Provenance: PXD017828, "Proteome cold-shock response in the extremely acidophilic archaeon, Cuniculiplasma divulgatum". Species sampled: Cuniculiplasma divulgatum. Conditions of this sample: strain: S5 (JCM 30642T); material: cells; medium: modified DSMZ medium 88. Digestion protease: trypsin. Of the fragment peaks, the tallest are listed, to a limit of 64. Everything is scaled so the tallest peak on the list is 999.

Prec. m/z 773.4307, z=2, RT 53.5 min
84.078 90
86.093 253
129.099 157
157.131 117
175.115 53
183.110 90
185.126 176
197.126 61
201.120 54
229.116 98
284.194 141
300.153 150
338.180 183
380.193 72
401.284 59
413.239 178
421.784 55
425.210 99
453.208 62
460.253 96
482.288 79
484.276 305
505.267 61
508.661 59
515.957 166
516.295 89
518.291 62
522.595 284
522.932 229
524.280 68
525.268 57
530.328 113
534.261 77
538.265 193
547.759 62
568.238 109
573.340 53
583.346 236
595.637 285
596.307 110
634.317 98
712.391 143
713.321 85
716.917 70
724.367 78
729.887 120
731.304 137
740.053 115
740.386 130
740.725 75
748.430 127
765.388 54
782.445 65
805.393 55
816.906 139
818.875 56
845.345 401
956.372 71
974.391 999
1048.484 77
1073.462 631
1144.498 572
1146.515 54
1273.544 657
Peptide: VDGKPVLIEAVSYR [90%]
Intensity explained: 5% | Measured neutral mass: 1544.847 Da | Order taken from the database: V1-I8, E9-A10, Y13-R14
What each peak is:
338.180	y(2)
425.210	y(3)
516.295	y(9)-H2O++
724.367	y(6)
524.280	y(4)